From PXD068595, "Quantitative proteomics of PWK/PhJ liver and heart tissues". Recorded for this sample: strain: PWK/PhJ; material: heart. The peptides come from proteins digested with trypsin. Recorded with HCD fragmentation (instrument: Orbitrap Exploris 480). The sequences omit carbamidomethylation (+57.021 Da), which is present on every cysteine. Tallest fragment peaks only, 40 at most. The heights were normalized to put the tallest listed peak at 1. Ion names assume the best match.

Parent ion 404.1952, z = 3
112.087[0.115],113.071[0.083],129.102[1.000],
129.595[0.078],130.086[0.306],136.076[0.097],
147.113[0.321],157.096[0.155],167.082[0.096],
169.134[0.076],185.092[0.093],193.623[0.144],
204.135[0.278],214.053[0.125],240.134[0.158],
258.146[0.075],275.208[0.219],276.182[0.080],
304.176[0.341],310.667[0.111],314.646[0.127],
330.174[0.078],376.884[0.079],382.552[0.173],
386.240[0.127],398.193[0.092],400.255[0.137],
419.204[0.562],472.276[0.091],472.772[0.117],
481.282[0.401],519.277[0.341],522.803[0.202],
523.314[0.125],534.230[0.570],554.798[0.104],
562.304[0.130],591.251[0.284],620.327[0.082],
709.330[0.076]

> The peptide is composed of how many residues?
The peptide has 10 residues.

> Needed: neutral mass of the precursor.
1209.564 Da; that is (m/z − 1.00728) times 3.

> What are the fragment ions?
| m/z | ion |
|---|---|
| 147.113 | y1 |
| 275.208 | y2 |
| 519.277 | y4 |
| 620.327 | y5 |
| 310.667 | y5 2+ |
| 304.176 | b2 |
| 419.204 | b3 |
| 534.230 | b4 |
| 591.251 | b5 |
| 129.102 | y1-H2O |
| 130.086 | y1-NH3 |
| 129.595 | y2-NH3 2+ |
| 386.240 | y3-H2O |
| 193.623 | y3-H2O 2+ |
| 330.174 | y6-H2O 2+ |
| 276.182 | a2 |
| 398.193 | prec-H2O 3+ |
| 240.134 | internal EK-H2O |
| 258.146 | internal EK |
| 112.087 | imm(R-NH3) |

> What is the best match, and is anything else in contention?
RFN(+0.98)DGTDEKK 99%

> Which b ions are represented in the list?
b2, b3, b4 and b5.